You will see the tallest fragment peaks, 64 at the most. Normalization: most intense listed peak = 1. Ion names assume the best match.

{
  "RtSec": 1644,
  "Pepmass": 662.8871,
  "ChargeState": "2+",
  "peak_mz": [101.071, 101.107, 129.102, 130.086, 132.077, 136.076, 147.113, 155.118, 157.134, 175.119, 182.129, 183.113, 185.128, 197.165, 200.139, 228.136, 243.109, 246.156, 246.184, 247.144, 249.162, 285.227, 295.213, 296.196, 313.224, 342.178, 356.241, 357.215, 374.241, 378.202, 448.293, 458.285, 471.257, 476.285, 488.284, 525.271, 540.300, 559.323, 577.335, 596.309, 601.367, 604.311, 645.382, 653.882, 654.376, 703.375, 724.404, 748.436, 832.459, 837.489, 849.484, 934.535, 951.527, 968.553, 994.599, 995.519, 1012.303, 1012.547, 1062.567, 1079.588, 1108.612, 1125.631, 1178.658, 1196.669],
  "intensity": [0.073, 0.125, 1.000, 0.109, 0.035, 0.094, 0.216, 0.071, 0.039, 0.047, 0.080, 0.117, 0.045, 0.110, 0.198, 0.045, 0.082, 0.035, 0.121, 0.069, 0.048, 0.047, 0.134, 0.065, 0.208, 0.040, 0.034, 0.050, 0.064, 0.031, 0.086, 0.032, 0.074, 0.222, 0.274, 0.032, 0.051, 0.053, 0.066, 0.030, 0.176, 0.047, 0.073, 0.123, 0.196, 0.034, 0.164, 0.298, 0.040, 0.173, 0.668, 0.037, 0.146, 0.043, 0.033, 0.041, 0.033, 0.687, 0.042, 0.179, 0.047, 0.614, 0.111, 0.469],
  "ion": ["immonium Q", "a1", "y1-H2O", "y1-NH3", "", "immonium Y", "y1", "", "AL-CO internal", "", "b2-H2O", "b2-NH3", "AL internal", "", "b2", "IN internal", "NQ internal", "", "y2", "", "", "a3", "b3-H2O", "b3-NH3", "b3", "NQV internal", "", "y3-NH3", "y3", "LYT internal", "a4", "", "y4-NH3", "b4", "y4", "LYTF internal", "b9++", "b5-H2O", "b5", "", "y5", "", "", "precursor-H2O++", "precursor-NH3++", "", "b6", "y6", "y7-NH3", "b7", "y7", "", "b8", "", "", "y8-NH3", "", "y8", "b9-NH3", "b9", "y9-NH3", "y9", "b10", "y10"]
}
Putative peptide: KALYTFINQVK [high]
Modifications: none
Formula: C63H101N15O16
Mass error: +3.5 ppm
Backbone bonds with an ion: 10 of 10
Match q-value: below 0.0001
From protein: 2-deoxy-D-gluconate 3-dehydrogenase (Celly_0409, F0RIB8)
Species: Cellulophaga lytica
Order not shown by the fragments: none

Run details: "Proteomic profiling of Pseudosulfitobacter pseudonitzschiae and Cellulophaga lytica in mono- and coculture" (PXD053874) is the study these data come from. The study's record names Cellulophaga lytica and Pseudosulfitobacter pseudonitzschiae. The sample: material: cells from agar colonies; medium: RMAR agar (1.2% agar). Proteins were cut into peptides with trypsin. Tandem mass spectra were obtained on Orbitrap Exploris 480 by means of HCD fragmentation.